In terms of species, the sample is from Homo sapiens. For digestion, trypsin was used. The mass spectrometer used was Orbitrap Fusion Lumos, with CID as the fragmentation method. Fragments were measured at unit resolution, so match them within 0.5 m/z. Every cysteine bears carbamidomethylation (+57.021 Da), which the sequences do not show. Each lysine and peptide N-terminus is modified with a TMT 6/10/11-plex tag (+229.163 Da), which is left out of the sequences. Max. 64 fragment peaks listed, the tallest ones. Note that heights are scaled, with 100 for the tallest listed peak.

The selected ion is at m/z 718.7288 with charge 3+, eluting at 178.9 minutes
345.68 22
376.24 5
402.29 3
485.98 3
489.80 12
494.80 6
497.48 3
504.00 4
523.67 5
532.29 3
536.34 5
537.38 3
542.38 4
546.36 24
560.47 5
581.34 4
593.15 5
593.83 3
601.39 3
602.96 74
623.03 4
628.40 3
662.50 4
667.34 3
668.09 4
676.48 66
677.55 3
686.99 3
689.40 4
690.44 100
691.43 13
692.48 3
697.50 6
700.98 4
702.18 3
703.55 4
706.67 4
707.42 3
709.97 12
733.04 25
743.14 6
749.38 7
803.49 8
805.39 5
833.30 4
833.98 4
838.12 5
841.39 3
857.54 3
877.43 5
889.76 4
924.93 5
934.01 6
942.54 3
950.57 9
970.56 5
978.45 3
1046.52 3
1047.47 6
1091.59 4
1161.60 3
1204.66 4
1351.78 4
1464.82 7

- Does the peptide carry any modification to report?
  Yes, the following: oxidation on M7.

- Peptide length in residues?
  Number of residues: 15.

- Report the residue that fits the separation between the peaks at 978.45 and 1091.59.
  For a gap of 113.14, the match is leucine or isoleucine (L/I), with residue mass 113.08.

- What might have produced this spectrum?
  IADTSNM(ox)LLFIPGCK, probability 99%

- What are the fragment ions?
  y1 376.24, y2 536.34, y4 690.44, y4²⁺ 345.68, y5 803.49, y5²⁺ 402.29, y6 950.57, y7²⁺ 532.29, y9²⁺ 662.50, b7 978.45, b7²⁺ 489.80, b8 1091.59, b8²⁺ 546.36, b9 1204.66, b9²⁺ 602.96, b10 1351.78, b10²⁺ 676.48, b11 1464.82, b11²⁺ 733.04, a5 689.40, y4 M+1 691.43

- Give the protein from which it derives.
  Sister chromatid cohesion protein DCC1 (DSCC1, Q9BVC3), residues 85 to 99.

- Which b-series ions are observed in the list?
  b7, b8, b9, b10 and b11.

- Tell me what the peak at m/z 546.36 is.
  m/z 546.36 represents b8²⁺, namely the first 8 residues (IADTSNML), charge 2+.

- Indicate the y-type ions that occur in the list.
  y1, y2, y4, y5, y6, y7 and y9.